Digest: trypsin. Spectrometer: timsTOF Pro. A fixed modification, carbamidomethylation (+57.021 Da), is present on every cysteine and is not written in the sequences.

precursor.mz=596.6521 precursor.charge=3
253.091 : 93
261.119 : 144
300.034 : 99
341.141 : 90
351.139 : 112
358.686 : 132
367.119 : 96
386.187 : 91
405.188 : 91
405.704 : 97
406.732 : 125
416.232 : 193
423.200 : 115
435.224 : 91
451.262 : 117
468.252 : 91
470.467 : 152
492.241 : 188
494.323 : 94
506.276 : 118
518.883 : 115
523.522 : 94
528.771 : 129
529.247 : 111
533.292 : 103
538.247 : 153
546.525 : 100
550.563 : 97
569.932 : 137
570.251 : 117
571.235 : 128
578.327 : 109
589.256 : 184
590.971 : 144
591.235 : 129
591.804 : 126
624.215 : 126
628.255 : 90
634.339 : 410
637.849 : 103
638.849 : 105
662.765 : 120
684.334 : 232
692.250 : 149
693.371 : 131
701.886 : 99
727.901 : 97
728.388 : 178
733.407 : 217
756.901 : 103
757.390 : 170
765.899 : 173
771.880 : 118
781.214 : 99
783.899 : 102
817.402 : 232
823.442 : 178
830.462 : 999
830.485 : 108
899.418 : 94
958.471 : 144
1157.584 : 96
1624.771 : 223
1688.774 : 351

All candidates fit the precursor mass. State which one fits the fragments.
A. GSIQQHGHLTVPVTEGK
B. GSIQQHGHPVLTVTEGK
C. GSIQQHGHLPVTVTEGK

Pick C, GSIQQHGHLPVTVTEGK. b and y ion matches: 8 for A, 7 for B and 10 for C.

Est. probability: 99%
Identified fragments:
ion	m/z
y8	830.462
y6	634.339
y7	733.407
b14++	728.388
y14++	765.899
y14-NH3++	757.390
parent-NH3+++	590.971
b9	958.471
y13-NH3++	693.371
y8-H2O++	406.732
b8++	423.200
y5	533.292
y12++	637.849
y14-H2O++	756.901
b15-H2O++	783.899
y13++	701.886